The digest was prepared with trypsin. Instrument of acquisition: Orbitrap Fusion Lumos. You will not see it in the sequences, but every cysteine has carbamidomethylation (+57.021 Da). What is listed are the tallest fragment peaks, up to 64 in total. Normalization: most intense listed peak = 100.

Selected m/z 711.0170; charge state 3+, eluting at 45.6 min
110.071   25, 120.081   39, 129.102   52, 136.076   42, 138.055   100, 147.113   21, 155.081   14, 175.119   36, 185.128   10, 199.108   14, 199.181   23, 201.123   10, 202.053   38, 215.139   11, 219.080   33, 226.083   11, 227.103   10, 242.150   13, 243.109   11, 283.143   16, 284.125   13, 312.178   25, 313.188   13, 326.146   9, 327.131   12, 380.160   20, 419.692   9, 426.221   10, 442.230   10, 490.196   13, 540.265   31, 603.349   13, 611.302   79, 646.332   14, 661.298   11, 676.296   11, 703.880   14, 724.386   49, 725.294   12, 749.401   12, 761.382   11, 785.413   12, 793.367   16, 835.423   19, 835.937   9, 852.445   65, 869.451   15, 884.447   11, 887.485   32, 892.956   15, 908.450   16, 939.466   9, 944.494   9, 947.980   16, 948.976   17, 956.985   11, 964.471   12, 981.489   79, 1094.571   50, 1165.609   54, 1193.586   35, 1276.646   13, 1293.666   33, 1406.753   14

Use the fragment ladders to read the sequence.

Since the precursor at m/z 711.0170 has charge 3+, its neutral mass is 2130.029 Da.

The y ions, taken from the C-terminus, build up from water plus a proton (19.018):
y1 175.119: +156.101 = R
y2 312.178: +137.059 = H
y3 426.221: +114.043 = N
y4 540.265: +114.044 = N
y5 611.302: +71.037 = A
y6 724.386: +113.084 = L/I
y7 852.445: +128.059 = Q
y8 981.489: +129.044 = E
y9 1094.571: +113.082 = L/I
y10 1165.609: +71.038 = A
y11 1293.666: +128.057 = Q
y12 1406.753: +113.087 = L/I
Taking the last y ion from MH+ leaves 724.28 = a gap that this step does not resolve

b series | from N-terminus | start H+ (1.007):
b2 219.080: +218.073 = a mass that would fit A + M(+15.99), or M + S
b(n) 725.294: +506.214 = a gap that this step does not resolve

Combined: [218.073][506.214]LQALEQLANNHR. These steps give only the mass of each gap. Leu and Ile weigh the same, so both are written L.

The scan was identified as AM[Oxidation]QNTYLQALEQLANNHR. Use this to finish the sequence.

Gap 218.073 -> AM[Oxidation] (218.073)
Gap 506.214 -> QNTY (506.213)
The whole peptide comes to 2130.028 Da, against 2130.029 measured.

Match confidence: 0.99
Ion assignments:
110.071	H immonium
136.076	Y immonium
155.081	b2-CH4SO
175.119	y1
185.128	internal AL
219.080	b2
242.150	internal LQ
243.109	internal QN
283.143	b3-CH4SO
312.178	y2
313.188	internal LQA
426.221	y3
442.230	internal QALE
540.265	y4
611.302	y5
661.298	b6-CH4SO
703.880	y12(2+)
724.386	y6
725.294	b6
785.413	y13(2+)
835.423	y7-NH3
835.937	y14(2+)
852.445	y7
884.447	y15-NH3(2+)
892.956	y15(2+)
947.980	y16-H2O(2+)
956.985	y16(2+)
981.489	y8
1094.571	y9
1165.609	y10
1276.646	y11-NH3
1293.666	y11
1406.753	y12